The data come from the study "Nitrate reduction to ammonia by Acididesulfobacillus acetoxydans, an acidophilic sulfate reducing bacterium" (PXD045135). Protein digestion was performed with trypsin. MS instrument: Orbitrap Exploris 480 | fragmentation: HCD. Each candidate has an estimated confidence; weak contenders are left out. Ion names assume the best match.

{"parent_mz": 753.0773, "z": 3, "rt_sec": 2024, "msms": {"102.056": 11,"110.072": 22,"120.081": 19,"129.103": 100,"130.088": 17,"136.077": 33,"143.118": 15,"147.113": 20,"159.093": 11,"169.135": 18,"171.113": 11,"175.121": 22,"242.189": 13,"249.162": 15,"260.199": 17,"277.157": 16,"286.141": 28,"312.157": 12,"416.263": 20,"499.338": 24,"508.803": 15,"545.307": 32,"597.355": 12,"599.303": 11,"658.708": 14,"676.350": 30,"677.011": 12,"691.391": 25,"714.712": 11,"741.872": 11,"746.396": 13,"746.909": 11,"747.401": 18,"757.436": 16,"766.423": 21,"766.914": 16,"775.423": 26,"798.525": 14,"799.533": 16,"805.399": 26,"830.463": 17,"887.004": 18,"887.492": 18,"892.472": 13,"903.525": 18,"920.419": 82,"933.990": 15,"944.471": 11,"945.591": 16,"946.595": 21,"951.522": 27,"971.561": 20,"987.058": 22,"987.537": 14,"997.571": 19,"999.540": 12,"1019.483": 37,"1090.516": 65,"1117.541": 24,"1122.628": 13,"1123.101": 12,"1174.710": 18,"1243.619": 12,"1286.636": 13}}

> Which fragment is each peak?
175.121 y1
416.263 y4
545.307 y5
676.350 y6
805.399 y7
920.419 y8
1019.483 y9
1090.516 y10
1286.636 y12
242.189 b2
971.561 b9
741.872 y14-H2O^2
747.401 precursor-NH3^3
286.141 int. AVD
312.157 int. VDP
102.056 imm E
136.077 imm Y

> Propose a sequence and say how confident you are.
  IKAPAYIVDPVAVDEMEAVAR	99%